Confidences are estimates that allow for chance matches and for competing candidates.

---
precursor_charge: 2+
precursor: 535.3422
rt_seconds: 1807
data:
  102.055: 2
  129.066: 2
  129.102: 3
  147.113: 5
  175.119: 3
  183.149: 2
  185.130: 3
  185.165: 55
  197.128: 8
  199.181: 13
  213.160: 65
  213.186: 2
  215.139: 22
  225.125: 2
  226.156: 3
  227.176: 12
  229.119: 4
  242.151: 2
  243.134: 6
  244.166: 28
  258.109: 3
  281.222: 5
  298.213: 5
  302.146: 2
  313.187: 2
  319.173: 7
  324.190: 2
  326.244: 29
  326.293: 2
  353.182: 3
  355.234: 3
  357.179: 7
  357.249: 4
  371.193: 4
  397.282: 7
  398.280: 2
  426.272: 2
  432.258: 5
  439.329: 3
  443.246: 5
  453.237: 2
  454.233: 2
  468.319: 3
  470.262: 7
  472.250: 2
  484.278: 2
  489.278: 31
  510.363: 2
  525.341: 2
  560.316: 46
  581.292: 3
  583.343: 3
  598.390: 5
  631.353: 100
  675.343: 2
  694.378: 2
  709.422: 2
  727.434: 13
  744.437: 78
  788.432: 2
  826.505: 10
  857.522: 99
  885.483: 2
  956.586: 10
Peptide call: IVILAAGIGSR (99%)
PTMs: none
Formula: C48H88N14O13
Backbone bonds with an ion: 9 of 10
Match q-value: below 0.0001
Observed mass: 1068.670 Da
Annotation:
129.066 → int AG
175.119 → y1
185.130 → int LA
185.165 → a2
199.181 → int IL-28
213.160 → b2
227.176 → int IL
242.151 → int AGI
298.213 → int ILA
302.146 → y3-17
313.187 → int LAAG
319.173 → y3
326.244 → b3
397.282 → int VILA
432.258 → y4
439.329 → b4
472.250 → y5-17
489.278 → y5
510.363 → b5
560.316 → y6
631.353 → y7
744.437 → y8
857.522 → y9
956.586 → y10
Probable co-eluting peptide: EIVEQLIPK, charge 2, m/z 534.82; its peaks: y1 147.113, b2 243.134, y2 244.166, y3 357.249, y5 598.390, y6 727.434, y7 826.505

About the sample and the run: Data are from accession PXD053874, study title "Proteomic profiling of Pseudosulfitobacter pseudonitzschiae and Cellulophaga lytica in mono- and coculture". The study's record names Cellulophaga lytica and Pseudosulfitobacter pseudonitzschiae. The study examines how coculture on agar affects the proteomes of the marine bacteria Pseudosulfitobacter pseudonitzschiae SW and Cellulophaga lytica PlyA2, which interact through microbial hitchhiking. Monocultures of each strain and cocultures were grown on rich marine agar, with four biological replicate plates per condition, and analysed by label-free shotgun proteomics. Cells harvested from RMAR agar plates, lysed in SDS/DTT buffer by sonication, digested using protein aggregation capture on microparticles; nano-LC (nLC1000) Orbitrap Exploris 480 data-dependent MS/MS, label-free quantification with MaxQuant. The protease used was trypsin. The mass spectrometer used was Orbitrap Exploris 480, with HCD as the fragmentation method.